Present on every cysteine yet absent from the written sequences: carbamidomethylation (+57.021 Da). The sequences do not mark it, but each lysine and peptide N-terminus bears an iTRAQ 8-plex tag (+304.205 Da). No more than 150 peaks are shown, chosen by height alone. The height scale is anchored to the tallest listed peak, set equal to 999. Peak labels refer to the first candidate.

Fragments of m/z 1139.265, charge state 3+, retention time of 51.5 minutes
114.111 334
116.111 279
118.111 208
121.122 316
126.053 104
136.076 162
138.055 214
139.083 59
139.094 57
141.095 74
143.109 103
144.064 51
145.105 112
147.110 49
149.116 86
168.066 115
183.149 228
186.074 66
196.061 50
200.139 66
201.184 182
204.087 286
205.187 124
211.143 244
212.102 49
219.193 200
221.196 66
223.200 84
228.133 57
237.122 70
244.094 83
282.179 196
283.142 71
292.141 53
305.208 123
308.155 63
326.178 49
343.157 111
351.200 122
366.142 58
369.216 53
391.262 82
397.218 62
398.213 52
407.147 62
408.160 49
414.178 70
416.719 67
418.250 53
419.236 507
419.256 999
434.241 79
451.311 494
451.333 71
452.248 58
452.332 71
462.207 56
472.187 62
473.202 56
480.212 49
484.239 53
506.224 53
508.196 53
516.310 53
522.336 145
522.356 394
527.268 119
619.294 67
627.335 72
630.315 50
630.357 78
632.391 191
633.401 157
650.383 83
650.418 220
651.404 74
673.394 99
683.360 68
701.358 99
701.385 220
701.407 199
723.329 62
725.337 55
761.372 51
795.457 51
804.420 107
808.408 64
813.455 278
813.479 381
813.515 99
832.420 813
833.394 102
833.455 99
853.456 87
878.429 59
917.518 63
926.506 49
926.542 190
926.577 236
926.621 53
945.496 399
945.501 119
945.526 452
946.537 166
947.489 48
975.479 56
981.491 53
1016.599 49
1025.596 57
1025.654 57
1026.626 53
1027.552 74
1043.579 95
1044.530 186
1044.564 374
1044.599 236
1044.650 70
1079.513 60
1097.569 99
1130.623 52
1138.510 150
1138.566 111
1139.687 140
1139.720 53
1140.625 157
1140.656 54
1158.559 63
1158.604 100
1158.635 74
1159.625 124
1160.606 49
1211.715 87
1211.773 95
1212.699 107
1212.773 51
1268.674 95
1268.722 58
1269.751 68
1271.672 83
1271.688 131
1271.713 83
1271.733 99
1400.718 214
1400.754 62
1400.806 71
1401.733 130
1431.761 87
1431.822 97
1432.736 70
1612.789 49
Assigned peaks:
- 114.111: reporter
- 116.111: reporter
- 118.111: reporter
- 121.122: reporter
- 136.076: Imm-Y
- 282.179: internal-PLA
- 283.142: internal-PNA
- 369.216: internal-PLAS
- 391.262: a1
- 414.178: internal-PNAM
- 419.256: b1
- 451.311: y1
- 480.212: internal-STYQ
- 506.224: internal-YQDV
- 516.310: b2
- 522.356: y2
- 527.268: internal-PNAML
- 630.357: b3
- 650.418: y3
- 673.394: a4
- 701.385: b4
- 813.479: y4
- 832.420: b5
- 917.518: a6
- 926.577: y5
- 945.501: b6
- 1027.552: b7-NH3
- 1044.564: b7
- 1158.635: b8
- 1268.722: y8
- 1271.713: b9
- 1400.754: b10
- 1431.761: y9
Leading candidate: NPNAMLVNLEDPLASTYQDVLYQAK
Probability correct: 99%
Modifications: only the fixed ones
Chemical formula: C138[13C]14H243N37[15N]2O47S
Bonds covered: 17 of 24
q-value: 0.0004
Taxon: Felis catus
Observed mass: 3414.773 Da

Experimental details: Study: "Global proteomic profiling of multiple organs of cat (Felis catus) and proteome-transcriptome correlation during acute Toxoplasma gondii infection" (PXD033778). Sample origin: Felis catus. The sample: time: 7 days post-infection. Digestion protease: trypsin. MS instrument: TripleTOF 5600.